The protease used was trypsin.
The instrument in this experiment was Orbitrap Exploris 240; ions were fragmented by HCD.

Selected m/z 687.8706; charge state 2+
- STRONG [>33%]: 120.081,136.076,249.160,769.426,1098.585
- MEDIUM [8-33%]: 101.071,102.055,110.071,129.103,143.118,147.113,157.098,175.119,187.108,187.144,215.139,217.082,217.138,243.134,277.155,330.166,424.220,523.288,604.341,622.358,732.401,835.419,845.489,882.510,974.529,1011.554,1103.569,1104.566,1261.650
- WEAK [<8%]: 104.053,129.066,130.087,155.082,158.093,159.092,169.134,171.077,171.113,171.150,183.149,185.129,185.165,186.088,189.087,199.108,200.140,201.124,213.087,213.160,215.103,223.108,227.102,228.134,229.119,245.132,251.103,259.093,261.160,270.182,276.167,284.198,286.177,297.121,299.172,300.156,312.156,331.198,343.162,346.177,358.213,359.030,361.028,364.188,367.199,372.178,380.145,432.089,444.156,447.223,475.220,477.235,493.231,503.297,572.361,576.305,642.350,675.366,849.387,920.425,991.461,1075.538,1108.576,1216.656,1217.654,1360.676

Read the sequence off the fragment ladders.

The precursor at m/z 687.8706, charge 2+, has a neutral mass of 1373.727 Da.

y series, read from the C-terminus, beginning at water plus a proton (19.018):
y1 147.113: +128.095 = K
y3 367.199: +220.086 = a gap consistent with G + Y
y4 424.220: +57.021 = G
y5 523.288: +99.068 = V
y6 622.358: +99.070 = V
y7 769.426: +147.068 = F
y8 882.510: +113.084 = L/I
y9 1011.554: +129.044 = E
y10 1098.585: +87.031 = S
y11 1261.650: +163.065 = Y
What remains between the final y ion and the whole peptide (MH+)? 113.08 = L/I

The b series goes from the N-terminus, and its starting value is a proton (1.007):
b2 277.155: +276.148 = a gap consistent with L/I + Y
b3 364.188: +87.033 = S
b4 493.231: +129.043 = E

Reading, N- to C-terminus: LYSELFVVG{220.086}K (unresolved stretches are given as masses). Mass does not tell L from I, so L stands for either.

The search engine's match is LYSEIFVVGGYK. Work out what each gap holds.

GY weighs 220.085, for the gap of 220.086.
The whole peptide comes to 1373.723 Da, against 1373.727 measured.

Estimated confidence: confident, 99%
Peak annotations:
- imm Y, 136.076
- a(2), 249.160
- y(10), 1098.585
- y(7), 769.426
- imm F, 120.081
- y(1)-H2O, 129.103
- y(4), 424.220
- b(2), 277.155
- y(8), 882.510
- y(5), 523.288
- y(6), 622.358
- int(EI-CO), 215.139
- int(EI), 243.134
- imm E, 102.055
- int(SEI), 330.166
- y(1), 147.113
- int(SE), 217.082
- y(9), 1011.554
- y(11), 1261.650
- int(VG), 157.098
- b(3), 364.188
- b(3)-H2O, 346.177
- y(3), 367.199
- int(YS-CO), 223.108
- y(1)-NH3, 130.087
- int(SEIF), 477.235
- b(4)-H2O, 475.220
- int(YS), 251.103
- b(4), 493.231
- int(YSE), 380.145
- int(IF), 261.160
- int(SE-CO), 189.087
- int(SEI-H2O), 312.156